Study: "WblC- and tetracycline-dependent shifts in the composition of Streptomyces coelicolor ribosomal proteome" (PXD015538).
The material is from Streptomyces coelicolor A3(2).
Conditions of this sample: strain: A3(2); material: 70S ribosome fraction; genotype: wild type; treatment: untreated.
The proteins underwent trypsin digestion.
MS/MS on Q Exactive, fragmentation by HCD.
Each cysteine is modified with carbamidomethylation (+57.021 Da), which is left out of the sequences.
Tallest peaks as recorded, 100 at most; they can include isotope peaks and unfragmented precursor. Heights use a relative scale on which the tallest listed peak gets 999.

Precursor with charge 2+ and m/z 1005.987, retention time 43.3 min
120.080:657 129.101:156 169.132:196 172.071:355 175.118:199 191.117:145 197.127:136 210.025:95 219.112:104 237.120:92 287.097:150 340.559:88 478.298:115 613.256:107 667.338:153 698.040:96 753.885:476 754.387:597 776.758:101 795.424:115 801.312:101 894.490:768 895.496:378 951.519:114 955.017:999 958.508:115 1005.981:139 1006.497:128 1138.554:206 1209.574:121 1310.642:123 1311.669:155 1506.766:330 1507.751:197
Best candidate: FANGDPVTAEDVKYSIER [90%]
Mods: none
Elemental formula: C88H135N23O31
Monoisotopic mass: 2009.9694 Da
Bond coverage: 9 of 17
From protein: Lipoprotein oligopeptide binding protein (SCO1655, Q9RJ53)
Residues: 112-129
Peak annotations: 120.080 F immonium, 169.132 int. PV-CO, 172.071 int. NG, 175.118 y1, 191.117 a2, 197.127 int. PV, 219.112 b2, 287.097 int. NGD, 667.338 y5, 753.885 y13++, 754.387 y13++ 13C, 795.424 y6, 894.490 y7, 895.496 y7 13C, 1005.981 p++, 1138.554 y9, 1209.574 y10, 1310.642 y11, 1506.766 y13